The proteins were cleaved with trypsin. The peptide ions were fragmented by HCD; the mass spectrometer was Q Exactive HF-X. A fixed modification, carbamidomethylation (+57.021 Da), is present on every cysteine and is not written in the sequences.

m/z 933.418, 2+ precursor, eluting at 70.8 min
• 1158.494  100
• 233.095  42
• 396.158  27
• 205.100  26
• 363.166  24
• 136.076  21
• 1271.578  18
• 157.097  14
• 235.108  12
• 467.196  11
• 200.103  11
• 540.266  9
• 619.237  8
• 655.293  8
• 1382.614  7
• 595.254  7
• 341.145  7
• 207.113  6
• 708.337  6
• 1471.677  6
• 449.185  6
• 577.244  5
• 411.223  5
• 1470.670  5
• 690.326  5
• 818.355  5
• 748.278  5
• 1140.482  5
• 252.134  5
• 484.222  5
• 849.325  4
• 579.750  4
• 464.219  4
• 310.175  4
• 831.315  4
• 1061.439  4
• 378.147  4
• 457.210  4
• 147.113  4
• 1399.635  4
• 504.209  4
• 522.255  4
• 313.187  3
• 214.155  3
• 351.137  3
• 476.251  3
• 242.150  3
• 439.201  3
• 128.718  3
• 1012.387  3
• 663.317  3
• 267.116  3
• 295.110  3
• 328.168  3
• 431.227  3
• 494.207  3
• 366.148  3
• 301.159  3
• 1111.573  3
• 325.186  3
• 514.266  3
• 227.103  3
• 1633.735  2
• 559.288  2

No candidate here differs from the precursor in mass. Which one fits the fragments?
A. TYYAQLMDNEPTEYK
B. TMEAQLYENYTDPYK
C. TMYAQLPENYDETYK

C, which is TMYAQLPENYDETYK.

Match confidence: 0.99
Labelled peaks: [(136.076, "imm Y"), (147.113, "y1"), (200.103, "internal AQ"), (205.100, "a2"), (207.113, "internal YA-CO"), (214.155, "internal QL-CO"), (227.103, "internal PE"), (233.095, "b2"), (235.108, "internal YA"), (242.150, "internal QL"), (267.116, "internal MY-CO"), (295.110, "internal MY"), (310.175, "y2"), (313.187, "internal AQL"), (341.145, "internal PEN"), (363.166, "internal YAQ"), (366.148, "internal MYA"), (378.147, "b3-H2O"), (396.158, "b3"), (411.223, "y3"), (439.201, "a4"), (449.185, "b4-H2O"), (467.196, "b4"), (476.251, "internal YAQL"), (494.207, "internal MYAQ"), (504.209, "internal PENY"), (522.255, "y4-H2O"), (540.266, "y4"), (577.244, "b5-H2O"), (579.750, "y9++"), (595.254, "b5"), (619.237, "internal PENYD"), (655.293, "y5"), (690.326, "b6-H2O"), (708.337, "b6"), (748.278, "internal PENYDE"), (818.355, "y6"), (1061.439, "y8"), (1140.482, "y9-H2O"), (1158.494, "y9"), (1271.578, "y10"), (1382.614, "y11-NH3"), (1399.635, "y11"), (1470.670, "y12"), (1471.677, "y12 iso1"), (1633.735, "y13")]